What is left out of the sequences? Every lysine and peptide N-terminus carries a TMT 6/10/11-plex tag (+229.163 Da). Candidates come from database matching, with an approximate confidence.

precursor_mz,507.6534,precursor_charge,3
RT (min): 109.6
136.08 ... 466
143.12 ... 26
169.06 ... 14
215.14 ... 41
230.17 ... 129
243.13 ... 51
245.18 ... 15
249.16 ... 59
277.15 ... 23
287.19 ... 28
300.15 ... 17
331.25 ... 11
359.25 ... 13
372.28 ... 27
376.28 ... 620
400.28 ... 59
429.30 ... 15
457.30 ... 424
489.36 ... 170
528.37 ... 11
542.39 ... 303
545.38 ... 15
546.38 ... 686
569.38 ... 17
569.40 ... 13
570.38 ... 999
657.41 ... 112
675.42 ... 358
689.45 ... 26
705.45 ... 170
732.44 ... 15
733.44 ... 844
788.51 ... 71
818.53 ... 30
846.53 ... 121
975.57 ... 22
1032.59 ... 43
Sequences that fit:
  GLGIYLEGLK - 99%
Precursor mass error: +0.3 ppm
Share of listed intensity explained: 98%
Bond coverage: 9 of 9
Species: Drosophila melanogaster
Precursor neutral mass: 1519.938 Da
Order not shown by the fragments: none
What each peak is: imm Y = 136.08, int LE-CO = 215.14, tag ion = 230.17, int LE = 243.13, y2²⁺ = 245.18, int IY-CO = 249.16, int IY = 277.15, b1 = 287.19, int LEG = 300.15, y1-NH3 = 359.25, a2 = 372.28, y1 = 376.28, b2 = 400.28, a3 = 429.30, b3 = 457.30, y2 = 489.36, y3-H2O = 528.37, a4 = 542.39, y3 = 546.38, b4 = 570.38, y4-H2O = 657.41, y4 = 675.42, a5 = 705.45, b5 = 733.44, y5 = 788.51, a6 = 818.53, b6 = 846.53, b7 = 975.57, b8 = 1032.59

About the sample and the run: Organism of origin: Drosophila melanogaster. Proteins were cut into peptides with trypsin. Acquired on Orbitrap Fusion with HCD.